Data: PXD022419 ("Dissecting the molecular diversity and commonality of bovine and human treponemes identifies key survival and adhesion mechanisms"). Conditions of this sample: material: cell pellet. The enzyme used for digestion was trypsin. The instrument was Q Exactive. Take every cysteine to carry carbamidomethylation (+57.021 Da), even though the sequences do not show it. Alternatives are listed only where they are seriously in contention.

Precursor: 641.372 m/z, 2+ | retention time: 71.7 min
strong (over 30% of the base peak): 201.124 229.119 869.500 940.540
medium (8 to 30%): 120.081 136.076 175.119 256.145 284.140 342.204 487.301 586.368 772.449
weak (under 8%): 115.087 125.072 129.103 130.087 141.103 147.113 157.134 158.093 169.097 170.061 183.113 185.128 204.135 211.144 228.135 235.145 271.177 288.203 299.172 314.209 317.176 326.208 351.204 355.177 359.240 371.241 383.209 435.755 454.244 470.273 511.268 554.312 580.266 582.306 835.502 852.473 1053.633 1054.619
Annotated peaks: y1+ +R (175.119) | y2+ +I (288.203) | y3+ +A (359.240) | y4+ +Q (487.301) | y5+ +V (586.368) | y6+ +W (772.449) | y7+ +P (869.500) | y8+ +A (940.540) | y9+ +I (1053.633) | b2+ +DL (229.119) | b3+ +I (342.204) | y1-NH3+ (158.093) | y2-NH3+ (271.177) | y4-NH3+ (470.273) | y7-NH3+ (852.473) | a2+ (201.124) | a3+ (314.209) | internal AP-CO (141.103) | internal IA-CO (157.134) | internal AP (169.097) | internal IA (185.128) | internal VQ (228.135) | internal PW-CO (256.145) | internal PW (284.140) | internal VQA (299.172) | internal APW (355.177) | internal PWV (383.209) | internal APWV (454.244) | internal PWVQ (511.268) | internal PWVQA (582.306)
Rank 1: DLIAPWVQAIR (0.99)
Modifications: none | Monoisotopic mass: 1280.7241 Da | From protein: alpha-L-fucosidase (FUT82_15445, A0AAE6M8P7)